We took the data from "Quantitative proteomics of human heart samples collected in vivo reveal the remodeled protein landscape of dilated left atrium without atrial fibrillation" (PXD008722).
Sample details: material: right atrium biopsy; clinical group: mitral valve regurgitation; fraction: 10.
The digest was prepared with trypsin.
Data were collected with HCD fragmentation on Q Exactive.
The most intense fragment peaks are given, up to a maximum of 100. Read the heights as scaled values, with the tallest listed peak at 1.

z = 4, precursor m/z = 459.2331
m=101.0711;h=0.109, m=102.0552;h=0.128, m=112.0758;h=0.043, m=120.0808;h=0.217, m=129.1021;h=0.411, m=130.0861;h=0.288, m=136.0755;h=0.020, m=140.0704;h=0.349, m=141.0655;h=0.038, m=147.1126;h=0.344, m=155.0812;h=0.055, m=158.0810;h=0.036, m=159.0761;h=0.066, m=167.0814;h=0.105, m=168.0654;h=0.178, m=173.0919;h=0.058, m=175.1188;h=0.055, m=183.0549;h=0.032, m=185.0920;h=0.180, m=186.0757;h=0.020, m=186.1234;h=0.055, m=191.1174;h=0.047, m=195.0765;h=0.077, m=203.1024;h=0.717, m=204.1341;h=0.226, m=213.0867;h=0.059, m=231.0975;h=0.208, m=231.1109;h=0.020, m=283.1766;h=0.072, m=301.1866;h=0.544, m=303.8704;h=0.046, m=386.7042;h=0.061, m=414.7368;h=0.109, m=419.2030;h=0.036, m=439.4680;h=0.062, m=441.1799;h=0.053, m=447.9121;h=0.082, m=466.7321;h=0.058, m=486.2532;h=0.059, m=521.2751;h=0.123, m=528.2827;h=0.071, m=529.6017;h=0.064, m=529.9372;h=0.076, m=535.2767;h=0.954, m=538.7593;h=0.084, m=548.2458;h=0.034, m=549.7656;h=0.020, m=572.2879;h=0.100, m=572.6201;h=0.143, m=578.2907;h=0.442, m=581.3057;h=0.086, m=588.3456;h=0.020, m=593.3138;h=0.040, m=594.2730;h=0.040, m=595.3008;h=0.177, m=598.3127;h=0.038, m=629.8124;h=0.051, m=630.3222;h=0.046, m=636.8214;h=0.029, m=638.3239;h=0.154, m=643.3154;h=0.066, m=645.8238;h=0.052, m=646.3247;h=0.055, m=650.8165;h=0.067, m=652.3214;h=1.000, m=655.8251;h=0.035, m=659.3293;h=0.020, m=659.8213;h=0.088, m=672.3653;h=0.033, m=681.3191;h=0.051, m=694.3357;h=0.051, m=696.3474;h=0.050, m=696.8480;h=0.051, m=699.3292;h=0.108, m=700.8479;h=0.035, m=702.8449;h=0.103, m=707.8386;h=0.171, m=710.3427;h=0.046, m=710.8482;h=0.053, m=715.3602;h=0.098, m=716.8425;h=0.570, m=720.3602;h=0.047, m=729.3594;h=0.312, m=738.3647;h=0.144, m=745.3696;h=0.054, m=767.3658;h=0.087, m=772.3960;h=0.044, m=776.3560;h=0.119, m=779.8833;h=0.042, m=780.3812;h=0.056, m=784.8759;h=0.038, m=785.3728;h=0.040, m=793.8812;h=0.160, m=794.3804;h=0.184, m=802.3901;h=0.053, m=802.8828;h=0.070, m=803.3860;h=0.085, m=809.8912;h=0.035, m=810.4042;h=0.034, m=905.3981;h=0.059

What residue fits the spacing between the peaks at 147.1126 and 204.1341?
A difference of 57.0215 is observed; it matches glycine (G), residue mass 57.0215.

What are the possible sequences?
TEFDREIDRGSLNPGK
Probability: 0.99
Runners-up: none in contention

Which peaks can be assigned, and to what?
y1 147.1126
y2 204.1341
y3 301.1866
y7 672.3653
y8++ 414.7368
y11++ 593.3138
y12+++ 447.9121
y13+++ 486.2532
y14+++ 535.2767
y15+++ 578.2907
b2 231.0975
b12++ 710.3427
b13++ 767.3658
y1-H2O 129.1021
y1-NH3 130.0861
y2-H2O 186.1234
y3-H2O 283.1766
y6-NH3 598.3127
y13-NH3++ 720.3602
b2-H2O 213.0867
a2 203.1024
int FDR 419.2030
int EFDR 548.2458
Imm-E 102.0552
Imm-F 120.0808
b12++ M+1 710.8482

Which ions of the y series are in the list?
y1, y2, y3, y7, y8, y11, y12, y13, y14 and y15.

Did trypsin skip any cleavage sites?
2 altogether: after R5 and R9.

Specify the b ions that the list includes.
b2, b12 and b13.

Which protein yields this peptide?
Hexokinase-1 (HK1, P19367), residues 275 to 290.